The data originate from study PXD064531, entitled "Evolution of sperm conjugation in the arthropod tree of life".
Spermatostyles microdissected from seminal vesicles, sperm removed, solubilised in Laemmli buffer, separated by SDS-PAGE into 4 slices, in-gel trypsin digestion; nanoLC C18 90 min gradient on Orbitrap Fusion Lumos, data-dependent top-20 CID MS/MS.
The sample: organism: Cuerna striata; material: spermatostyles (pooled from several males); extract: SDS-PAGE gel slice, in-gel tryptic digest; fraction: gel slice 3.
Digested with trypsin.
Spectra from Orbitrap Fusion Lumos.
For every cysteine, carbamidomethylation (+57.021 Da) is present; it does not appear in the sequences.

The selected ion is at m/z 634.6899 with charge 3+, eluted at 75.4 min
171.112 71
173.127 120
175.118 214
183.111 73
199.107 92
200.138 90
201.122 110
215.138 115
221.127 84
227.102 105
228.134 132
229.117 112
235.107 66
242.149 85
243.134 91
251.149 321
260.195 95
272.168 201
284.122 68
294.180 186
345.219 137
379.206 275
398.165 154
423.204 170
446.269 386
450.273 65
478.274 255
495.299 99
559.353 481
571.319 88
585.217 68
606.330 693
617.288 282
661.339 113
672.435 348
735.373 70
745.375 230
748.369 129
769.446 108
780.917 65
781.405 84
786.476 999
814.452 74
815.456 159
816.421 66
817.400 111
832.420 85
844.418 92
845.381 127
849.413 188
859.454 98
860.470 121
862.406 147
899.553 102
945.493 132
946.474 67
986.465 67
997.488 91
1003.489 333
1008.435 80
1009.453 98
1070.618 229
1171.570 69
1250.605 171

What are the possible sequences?
LHQVQPEGNINLLTGIR
Posterior probability: 99%

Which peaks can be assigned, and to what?
- 171.112: int(GI)
- 175.118: y1
- 199.107: int(PE-CO)
- 200.138: int(QV-CO)
- 215.138: int(LT)
- 227.102: int(PE)
- 228.134: int(QV)
- 251.149: b2
- 284.122: int(PEG)
- 345.219: y3
- 379.206: b3
- 398.165: int(PEGN)
- 446.269: y4
- 478.274: b4
- 559.353: y5
- 606.330: b5
- 672.435: y6
- 769.446: y7-NH3
- 786.476: y7
- 832.420: b7
- 899.553: y8
- 986.465: b9-NH3
- 1003.489: b9
- 1070.618: y10

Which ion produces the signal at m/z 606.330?
That's b5 at m/z 606.330, in other words the first 5 residues (LHQVQ), charge 1+.

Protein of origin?
26S proteasome non-ATPase regulatory subunit 4 (g.24399, A0A1B6EXY7, Cuerna arida), residues 74 to 90.